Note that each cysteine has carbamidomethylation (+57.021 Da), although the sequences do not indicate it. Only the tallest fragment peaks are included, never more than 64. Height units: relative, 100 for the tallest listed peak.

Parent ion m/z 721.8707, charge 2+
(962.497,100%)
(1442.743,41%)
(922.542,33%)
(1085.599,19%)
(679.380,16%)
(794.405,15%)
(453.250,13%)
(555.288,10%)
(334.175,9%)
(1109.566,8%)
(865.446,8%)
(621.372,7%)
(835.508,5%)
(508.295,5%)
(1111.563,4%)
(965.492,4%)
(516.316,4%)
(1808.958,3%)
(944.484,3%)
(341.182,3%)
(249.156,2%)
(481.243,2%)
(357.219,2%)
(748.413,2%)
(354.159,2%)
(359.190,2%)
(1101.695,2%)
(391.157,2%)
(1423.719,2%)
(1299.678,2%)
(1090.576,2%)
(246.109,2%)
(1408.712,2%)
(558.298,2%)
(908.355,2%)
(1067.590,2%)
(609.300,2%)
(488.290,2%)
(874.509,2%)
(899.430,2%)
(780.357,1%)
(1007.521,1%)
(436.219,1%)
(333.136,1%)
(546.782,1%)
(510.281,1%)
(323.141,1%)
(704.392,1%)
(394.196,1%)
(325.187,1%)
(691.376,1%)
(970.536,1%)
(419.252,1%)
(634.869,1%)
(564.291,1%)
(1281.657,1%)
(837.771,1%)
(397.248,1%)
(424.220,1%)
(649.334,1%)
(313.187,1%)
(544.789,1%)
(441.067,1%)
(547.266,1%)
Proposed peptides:
- YGLFPAN(deam)YVELR, very strong, 99%
Mods: deamidation on N7 | Precursor error: +1.9 ppm | Matched intensity: 62% | Bond coverage: 6 of 11 | Precursor neutral mass: 1441.727 Da
What each peak is:
- b3, 334.175
- y7-H2O++, 424.220
- a4, 453.250
- b4, 481.243
- y4, 516.316
- y9++, 555.288
- b6, 649.334
- y5, 679.380
- y6, 794.405
- y7, 865.446
- y8-H2O, 944.484
- y8, 962.497
- y9, 1109.566
- prec, 1442.743

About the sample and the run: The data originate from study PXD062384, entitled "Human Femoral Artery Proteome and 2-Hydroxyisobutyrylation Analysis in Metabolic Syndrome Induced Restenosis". Sampled organism(s): Homo sapiens. Digestion protease: trypsin. The spectra were recorded on timsTOF Pro. Peaks come from MaxQuant's processed lists, in which most multiply charged fragments are given as 1+.